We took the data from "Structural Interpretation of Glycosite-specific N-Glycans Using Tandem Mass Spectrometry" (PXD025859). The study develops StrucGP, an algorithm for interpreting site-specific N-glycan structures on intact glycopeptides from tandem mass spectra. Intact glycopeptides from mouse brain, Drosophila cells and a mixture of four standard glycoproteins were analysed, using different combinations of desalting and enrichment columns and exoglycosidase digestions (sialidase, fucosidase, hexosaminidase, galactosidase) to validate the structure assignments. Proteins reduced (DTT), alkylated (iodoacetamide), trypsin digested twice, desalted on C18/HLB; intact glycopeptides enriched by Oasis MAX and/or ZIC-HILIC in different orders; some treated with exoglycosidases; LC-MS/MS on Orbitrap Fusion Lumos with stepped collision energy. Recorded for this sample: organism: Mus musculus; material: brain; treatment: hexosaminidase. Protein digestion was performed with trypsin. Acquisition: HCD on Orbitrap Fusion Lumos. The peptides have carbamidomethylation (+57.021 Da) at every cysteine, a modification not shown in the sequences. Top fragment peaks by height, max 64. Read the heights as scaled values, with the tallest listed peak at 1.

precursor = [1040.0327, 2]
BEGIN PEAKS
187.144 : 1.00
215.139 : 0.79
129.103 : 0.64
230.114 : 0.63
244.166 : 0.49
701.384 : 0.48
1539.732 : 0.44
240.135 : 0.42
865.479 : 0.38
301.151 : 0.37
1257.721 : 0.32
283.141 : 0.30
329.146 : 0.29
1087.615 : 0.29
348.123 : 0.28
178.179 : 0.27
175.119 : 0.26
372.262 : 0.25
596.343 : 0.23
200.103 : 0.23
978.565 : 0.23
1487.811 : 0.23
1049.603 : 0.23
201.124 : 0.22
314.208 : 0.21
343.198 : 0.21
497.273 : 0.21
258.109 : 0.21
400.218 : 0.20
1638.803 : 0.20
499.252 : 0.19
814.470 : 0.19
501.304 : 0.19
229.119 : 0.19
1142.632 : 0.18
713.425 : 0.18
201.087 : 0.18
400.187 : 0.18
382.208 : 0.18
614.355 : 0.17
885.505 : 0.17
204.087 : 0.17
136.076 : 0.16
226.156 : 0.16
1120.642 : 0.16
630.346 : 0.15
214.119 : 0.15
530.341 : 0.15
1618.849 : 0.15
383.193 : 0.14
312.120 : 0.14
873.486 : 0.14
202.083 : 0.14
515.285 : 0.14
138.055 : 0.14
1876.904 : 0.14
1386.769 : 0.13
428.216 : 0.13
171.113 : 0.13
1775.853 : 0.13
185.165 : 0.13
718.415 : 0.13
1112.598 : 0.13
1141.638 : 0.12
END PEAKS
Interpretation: MTDIMTEGITIVEDINKR, 90%
Elemental formula: C87H151N23O31S2 | Calculated mass: 2078.0388 Da | Cleavages seen: 9 of 17 | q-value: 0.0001 | Precursor neutral mass: 2078.051 Da | Residues whose order the peaks leave open: M1-D3, G8-I9, T10-I11, V12-D14, I15-K17
Fragment annotation: y1 at 175.119, b3 at 348.123, y4 at 530.341, y7 at 873.486, y9 at 1087.615, y11 at 1257.721, y12 at 1386.769, y13 at 1487.811, y14 at 1618.849